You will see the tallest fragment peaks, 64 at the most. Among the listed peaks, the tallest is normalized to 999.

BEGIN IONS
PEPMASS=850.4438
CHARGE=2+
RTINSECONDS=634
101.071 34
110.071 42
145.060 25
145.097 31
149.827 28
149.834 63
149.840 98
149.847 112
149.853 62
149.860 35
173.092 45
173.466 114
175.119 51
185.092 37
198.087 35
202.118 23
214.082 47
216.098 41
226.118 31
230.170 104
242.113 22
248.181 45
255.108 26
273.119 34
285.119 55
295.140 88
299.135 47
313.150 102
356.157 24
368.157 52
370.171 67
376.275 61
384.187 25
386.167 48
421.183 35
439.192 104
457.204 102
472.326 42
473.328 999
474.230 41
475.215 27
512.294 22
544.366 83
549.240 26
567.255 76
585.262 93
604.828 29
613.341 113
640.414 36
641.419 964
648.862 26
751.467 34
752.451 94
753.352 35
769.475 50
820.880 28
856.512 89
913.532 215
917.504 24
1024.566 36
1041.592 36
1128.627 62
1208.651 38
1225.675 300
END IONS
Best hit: TASGSAPSQGSQPAPK[TMT6plex] (99%)
Modified residues: a TMT 6/10/11-plex tag on K16 | Chemical formula: C68[13C]4H119N20[15N]O26 | Calculated mass: 1698.8740 Da | Mass error: -0.5 ppm | Matched intensity: 76% | Backbone bonds with an ion: 12 of 15 | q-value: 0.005 | Protein: Uncharacterized protein (CTHT_0062390, G0SE46) | Protein's organism: Chaetomium thermophilum | Precursor neutral mass: 1698.873 Da | Order not fixed by the main ion series: T1-A2, S3-S5
Marked peaks: 473.33 = y2, 641.42 = y4, 1225.68 = y10, 913.53 = y7, 613.34 = y10^2+, 230.17 = cleaved tag, 457.20 = b6-H2O, 313.15 = int(PSQ), 752.45 = y5-NH3, 585.26 = int(PSQGSQ), 856.51 = y6, 295.14 = int(PSQ-H2O), 544.37 = y3, 370.17 = int(PSQG), 1128.63 = y9, 376.28 = y1, 769.48 = y5, 386.17 = b5-H2O, 299.14 = b4-H2O, 173.09 = b2, 216.10 = int(SQ), 1208.65 = y10-NH3, 185.09 = int(PS), 1024.57 = y8-NH3, 1041.59 = y8, 198.09 = int(SQ-H2O), 273.12 = int(SQG), 101.07 = immonium Q, 226.12 = int(QP), 145.10 = a2, 604.83 = y10-NH3^2+, 475.22 = b6, 255.11 = int(SQG-H2O), 648.86 = y11^2+, 384.19 = int(APSQ), 145.06 = int(SG), 242.11 = b3-H2O, 512.29 = y8-H2O^2+

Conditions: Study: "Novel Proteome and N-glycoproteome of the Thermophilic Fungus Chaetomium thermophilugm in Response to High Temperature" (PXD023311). Taxonomy: Thermochaetoides thermophila. Experimental condition: strain: CGMCC 3.17990; material: mycelium; medium: CCM medium; time: 3 days growth; temperature: 30, 50 and 55 °C mixed in one TMT set; fraction: 4. The digestion used trypsin. Spectra from Q Exactive Plus, fragmentation method HCD.